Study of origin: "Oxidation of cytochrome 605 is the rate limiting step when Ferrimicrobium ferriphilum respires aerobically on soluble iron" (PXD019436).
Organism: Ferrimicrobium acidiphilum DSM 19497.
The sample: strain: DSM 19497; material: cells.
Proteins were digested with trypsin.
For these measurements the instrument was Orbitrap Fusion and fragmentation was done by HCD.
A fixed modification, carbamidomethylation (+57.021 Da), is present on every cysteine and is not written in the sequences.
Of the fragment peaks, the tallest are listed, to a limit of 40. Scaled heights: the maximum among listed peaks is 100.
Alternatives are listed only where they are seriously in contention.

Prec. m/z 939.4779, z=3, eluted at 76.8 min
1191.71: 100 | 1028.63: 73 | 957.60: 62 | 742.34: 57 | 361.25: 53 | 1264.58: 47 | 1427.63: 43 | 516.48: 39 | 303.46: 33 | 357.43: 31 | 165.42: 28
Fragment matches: y3 (361.25), y8 (957.60), y9 (1028.63), y10 (1191.71)
Candidate: FGEMEVWALEAYGAAYALQELLTIK (60%)